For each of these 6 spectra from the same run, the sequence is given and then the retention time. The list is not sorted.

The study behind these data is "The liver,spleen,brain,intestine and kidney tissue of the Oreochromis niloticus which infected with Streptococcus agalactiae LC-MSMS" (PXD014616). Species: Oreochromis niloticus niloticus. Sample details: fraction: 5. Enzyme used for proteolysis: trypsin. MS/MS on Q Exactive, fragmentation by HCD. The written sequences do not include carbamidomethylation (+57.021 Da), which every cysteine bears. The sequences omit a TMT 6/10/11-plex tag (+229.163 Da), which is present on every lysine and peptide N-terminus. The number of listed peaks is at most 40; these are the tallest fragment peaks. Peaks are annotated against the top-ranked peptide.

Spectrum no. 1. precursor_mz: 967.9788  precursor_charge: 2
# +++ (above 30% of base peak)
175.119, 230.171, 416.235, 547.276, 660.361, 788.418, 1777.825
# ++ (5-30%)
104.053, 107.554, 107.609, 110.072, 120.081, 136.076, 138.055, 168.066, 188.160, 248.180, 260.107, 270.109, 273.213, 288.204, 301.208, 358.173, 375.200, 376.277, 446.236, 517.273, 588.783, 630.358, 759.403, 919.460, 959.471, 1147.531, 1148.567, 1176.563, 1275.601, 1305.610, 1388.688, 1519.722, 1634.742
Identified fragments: 175.119 (y1 +R), 375.200 (y3 +AE), 446.236 (y4 +A), 517.273 (y5 +A), 630.358 (y6 +L), 759.403 (y7 +E), 1275.601 (y11), 1388.688 (y12 +L), 1519.722 (y13 +M), 1634.742 (y14 +D), 301.208 (b1 +A), 416.235 (b2 +D), 547.276 (b3 +M), 660.361 (b4 +L), 788.418 (b5 +Q), 919.460 (b6 +M), 1176.563 (b8 +QE), 1305.610 (b9 +E), 358.173 (y3-NH3), 273.213 (a1), 1148.567 (a8), 959.471 (p-NH3++), 260.107 (internal QM), 104.053 (M immonium), 230.171 (intact tag)
Peptide call: ADMLQMQEELAAAER, high
Eluted at 74.3 min

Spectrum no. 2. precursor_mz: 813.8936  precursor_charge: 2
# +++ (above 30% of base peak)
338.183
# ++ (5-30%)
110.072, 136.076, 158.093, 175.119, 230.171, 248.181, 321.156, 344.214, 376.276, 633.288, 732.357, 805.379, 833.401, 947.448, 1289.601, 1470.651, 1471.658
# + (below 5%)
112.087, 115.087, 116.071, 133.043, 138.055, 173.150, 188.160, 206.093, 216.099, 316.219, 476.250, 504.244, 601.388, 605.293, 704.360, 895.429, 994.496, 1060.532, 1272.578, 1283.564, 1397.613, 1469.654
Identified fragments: 175.119 (y1 +R), 338.183 (y2 +Y), 895.429 (y7), 994.496 (y8 +V), 1283.564 (y10 +CE), 344.214 (b1 +N), 504.244 (b2 +C), 633.288 (b3 +E), 732.357 (b4 +V), 833.401 (b5 +T), 947.448 (b6 +N), 1060.532 (b7 +L), 1289.601 (b9 +ND), 158.093 (y1-NH3), 321.156 (y2-NH3), 1272.578 (b9-NH3), 316.219 (a1), 476.250 (a2), 605.293 (a3), 704.360 (a4), 805.379 (p-NH3++), 216.099 (internal TN), 112.087 (R-NH3 immonium), 133.043 (C(cam) immonium), 136.076 (Y immonium), 230.171 (intact tag)
Peptide call: NCEVTNLNDYR, high
Eluted at 41.7 min

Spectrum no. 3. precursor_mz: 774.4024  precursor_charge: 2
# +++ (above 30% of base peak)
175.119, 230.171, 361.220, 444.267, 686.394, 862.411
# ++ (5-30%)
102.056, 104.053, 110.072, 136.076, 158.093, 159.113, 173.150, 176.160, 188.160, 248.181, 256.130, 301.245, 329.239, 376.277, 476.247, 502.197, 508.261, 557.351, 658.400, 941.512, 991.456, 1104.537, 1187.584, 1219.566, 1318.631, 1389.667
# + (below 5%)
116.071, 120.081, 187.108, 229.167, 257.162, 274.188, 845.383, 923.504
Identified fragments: 175.119 (y1 +R), 274.188 (y2 +V), 361.220 (y3 +S), 476.247 (y4 +D), 862.411 (y8), 991.456 (y9 +E), 1104.537 (y10 +L), 1219.566 (y11 +D), 329.239 (b1 +V), 444.267 (b2 +D), 557.351 (b3 +L), 686.394 (b4 +E), 941.512 (b7 +PGT), 1187.584 (b9 +MD), 158.093 (y1-NH3), 257.162 (y2-NH3), 845.383 (y8-NH3), 923.504 (b7-H2O), 301.245 (a1), 658.400 (a4), 159.113 (internal SV-CO), 187.108 (internal SV), 256.130 (internal PGT), 502.197 (internal PGTMD), 102.056 (E immonium), 104.053 (M immonium), 230.171 (intact tag)
Peptide call: VDLEPGTMDSVR, high
Eluted at 53.3 min

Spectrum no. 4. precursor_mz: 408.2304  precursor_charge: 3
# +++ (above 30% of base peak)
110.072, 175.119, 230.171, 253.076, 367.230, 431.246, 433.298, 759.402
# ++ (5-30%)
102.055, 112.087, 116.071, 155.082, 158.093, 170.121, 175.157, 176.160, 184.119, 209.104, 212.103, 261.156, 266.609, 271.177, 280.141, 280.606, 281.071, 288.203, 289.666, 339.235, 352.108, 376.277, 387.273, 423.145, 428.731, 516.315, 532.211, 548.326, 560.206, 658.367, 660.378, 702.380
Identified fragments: 175.119 (y1 +R), 288.203 (y2 +L), 387.273 (y3 +V), 516.315 (y4 +E), 702.380 (y6 +GE), 759.402 (y7 +G), 428.731 (y8++ +P), 367.230 (b1 +H), 184.119 (b1++), 261.156 (b3++ +PG), 289.666 (b4++ +G), 158.093 (y1-NH3), 271.177 (y2-NH3), 339.235 (a1), 155.082 (internal PG), 212.103 (internal PGG), 102.055 (E immonium), 110.072 (H immonium), 112.087 (R-NH3 immonium), 230.171 (intact tag)
Peptide call: HPGGEEVLR, high
Eluted at 17.4 min

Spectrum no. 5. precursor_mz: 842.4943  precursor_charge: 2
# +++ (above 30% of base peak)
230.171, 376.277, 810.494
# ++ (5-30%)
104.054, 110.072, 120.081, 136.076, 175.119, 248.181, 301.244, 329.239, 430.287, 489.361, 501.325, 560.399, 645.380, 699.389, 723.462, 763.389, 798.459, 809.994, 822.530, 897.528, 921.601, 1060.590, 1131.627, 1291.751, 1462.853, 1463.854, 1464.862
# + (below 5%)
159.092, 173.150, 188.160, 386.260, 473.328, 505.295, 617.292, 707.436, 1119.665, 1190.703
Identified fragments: 376.277 (y1 +K), 489.361 (y2 +L), 560.399 (y3 +A), 723.462 (y4 +Y), 822.530 (y5 +V), 921.601 (y6 +V), 329.239 (b1 +V), 430.287 (b2 +T), 501.325 (b3 +A), 763.389 (b5 +M[Oxidation]D), 1119.665 (y8-CH4SO), 1190.703 (y9-CH4SO), 1291.751 (y10-CH4SO), 699.389 (b5-CH4SO), 798.459 (b6-CH4SO), 897.528 (b7-CH4SO), 1060.590 (b8-CH4SO), 1131.627 (b9-CH4SO), 301.244 (a1), 473.328 (a3), 810.494 (p-CH4SO++), 104.054 (M immonium), 136.076 (Y immonium), 230.171 (intact tag)
Peptide call: VTAM[Oxidation]DVVYALK, high
Eluted at 73.9 min

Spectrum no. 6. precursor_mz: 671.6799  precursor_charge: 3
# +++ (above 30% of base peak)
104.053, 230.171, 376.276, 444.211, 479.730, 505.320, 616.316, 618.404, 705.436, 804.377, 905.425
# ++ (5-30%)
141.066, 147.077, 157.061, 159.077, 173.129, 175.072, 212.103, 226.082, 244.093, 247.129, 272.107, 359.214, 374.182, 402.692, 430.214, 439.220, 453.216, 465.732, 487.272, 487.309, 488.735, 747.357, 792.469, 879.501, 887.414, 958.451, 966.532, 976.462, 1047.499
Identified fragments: 376.276 (y1 +K), 505.320 (y2 +E), 618.404 (y3 +L), 705.436 (y4 +S), 792.469 (y5 +S), 879.501 (y6 +S), 966.532 (y7 +S), 359.214 (b1 +E), 487.272 (b2 +Q), 616.316 (b3 +E), 747.357 (b4 +M), 804.377 (b5 +G), 905.425 (b6 +T), 976.462 (b7 +A), 1047.499 (b8 +A), 487.309 (y2-H2O), 887.414 (b6-H2O), 958.451 (b7-H2O), 141.066 (internal GT-H2O), 147.077 (internal SS-CO), 157.061 (internal SS-H2O), 159.077 (internal GT), 175.072 (internal SS), 104.053 (M immonium), 230.171 (intact tag)
Peptide call: EQEMGTAASSSSLEK, high
Eluted at 41.0 min